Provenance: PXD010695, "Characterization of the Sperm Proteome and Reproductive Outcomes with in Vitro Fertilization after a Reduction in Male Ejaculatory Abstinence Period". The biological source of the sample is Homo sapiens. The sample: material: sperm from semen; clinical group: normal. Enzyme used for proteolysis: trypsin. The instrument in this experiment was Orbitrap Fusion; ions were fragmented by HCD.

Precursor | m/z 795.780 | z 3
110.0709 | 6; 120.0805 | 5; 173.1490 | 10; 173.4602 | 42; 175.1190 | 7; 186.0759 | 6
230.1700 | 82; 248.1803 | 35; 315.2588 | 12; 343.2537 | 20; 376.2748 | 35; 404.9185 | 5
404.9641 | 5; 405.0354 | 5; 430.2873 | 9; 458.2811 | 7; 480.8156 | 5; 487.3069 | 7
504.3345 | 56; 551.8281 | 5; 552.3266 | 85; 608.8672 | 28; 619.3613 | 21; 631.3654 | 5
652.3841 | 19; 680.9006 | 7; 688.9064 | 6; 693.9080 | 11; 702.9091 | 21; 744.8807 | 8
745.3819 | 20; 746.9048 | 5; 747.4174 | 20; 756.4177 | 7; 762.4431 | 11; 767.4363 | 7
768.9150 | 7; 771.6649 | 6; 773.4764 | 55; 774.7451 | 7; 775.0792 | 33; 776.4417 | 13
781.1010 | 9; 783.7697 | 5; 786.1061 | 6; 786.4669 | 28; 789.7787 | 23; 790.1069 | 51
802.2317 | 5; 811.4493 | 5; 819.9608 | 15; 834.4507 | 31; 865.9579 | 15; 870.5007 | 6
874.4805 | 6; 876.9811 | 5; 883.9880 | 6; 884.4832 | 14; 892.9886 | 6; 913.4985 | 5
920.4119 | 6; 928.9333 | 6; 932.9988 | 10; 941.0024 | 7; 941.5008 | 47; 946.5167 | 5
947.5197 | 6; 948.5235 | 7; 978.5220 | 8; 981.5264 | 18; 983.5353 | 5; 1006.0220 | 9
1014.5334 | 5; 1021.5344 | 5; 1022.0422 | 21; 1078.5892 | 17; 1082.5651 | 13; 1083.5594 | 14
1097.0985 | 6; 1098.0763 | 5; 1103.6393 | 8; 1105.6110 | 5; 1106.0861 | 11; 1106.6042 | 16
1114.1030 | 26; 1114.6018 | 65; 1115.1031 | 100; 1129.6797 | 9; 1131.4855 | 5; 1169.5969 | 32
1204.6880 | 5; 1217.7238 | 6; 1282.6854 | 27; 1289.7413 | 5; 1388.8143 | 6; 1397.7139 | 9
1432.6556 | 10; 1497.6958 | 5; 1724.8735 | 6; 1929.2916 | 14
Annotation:
| m/z | ion |
|---|---|
| 376.2748 | y1+ |
| 504.3345 | y2+ |
| 619.3613 | y3+ |
| 747.4174 | y4+ |
| 834.4507 | y5+ |
| 981.5264 | y6+ |
| 1082.5651 | y7+ |
| 1169.5969 | y8+ |
| 1282.6854 | y9+ |
| 1397.7139 | y10+ |
| 978.5220 | y13++ |
| 1022.0422 | y14++ |
| 343.2537 | b1+ |
| 430.2873 | b2+ |
| 631.3654 | b4+ |
| 1103.6393 | b6+ |
| 552.3266 | b6++ |
| 608.8672 | b7++ |
| 652.3841 | b8++ |
| 702.9091 | b9++ |
| 776.4417 | b10++ |
| 819.9608 | b11++ |
| 883.9880 | b12++ |
| 941.5008 | b13++ |
| 487.3069 | y2-NH3+ |
| 693.9080 | b9-H2O++ |
| 767.4363 | b10-H2O++ |
| 811.4493 | b11-NH3++ |
| 932.9988 | b13-NH3++ |
| 315.2588 | a1+ |
| 789.7787 | prec-H2O+++ |
| 790.1069 | prec-NH3+++ |
| 120.0805 | imm. F |
| 230.1700 | tag ion |
| 1083.5594 | y7+ isotope |
Best hit: (tmt)-LSSNK(tmt)DISTFSQDQK(tmt) - confident, 99%
Mods: a TMT 6/10/11-plex tag on the N-terminus, a TMT 6/10/11-plex tag on K5 and a TMT 6/10/11-plex tag on K15 | Formula: C95[13C]12H176N23[15N]3O34 | Matched intensity: 50% | Cleavages seen: 13 of 14 | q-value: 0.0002 | Protein: Fibrous sheath-interacting protein 2 (FSIP2, Q5CZC0)